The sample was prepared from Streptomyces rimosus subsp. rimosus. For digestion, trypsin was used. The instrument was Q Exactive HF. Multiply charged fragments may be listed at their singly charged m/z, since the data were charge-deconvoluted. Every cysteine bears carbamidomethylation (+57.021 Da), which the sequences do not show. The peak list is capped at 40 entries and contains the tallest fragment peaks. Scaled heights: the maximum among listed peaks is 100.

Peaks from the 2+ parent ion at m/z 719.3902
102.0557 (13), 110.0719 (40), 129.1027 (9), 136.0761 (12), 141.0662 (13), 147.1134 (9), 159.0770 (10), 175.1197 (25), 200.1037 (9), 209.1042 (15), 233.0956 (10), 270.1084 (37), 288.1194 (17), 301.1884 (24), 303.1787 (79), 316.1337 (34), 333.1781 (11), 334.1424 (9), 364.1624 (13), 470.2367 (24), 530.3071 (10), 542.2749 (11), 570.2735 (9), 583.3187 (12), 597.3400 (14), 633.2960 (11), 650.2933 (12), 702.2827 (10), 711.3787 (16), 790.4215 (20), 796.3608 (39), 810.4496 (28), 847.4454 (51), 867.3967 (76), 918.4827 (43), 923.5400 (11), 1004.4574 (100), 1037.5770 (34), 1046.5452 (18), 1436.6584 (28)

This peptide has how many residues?
The peptide is 13 residues long.

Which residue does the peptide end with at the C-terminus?
That is lysine (K).

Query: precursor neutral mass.
Taking the proton mass 1.00728 off the m/z and then multiplying by 2 gives 1436.766 Da.

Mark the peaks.
147.11,y1
333.18,y3
470.24,y4
583.32,y5
711.38,y6
810.45,y7
923.54,y8
1037.58,y9
159.08,b2
288.12,b3
129.10,y1-H2O
141.07,b2-H2O
270.11,b3-H2O
102.06,imm. E
110.07,imm. H

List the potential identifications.
ASEINLVQLHGEK - 0.99

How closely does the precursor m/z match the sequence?
Using the theoretical m/z of 719.3884, one obtains an error of +2.4 ppm.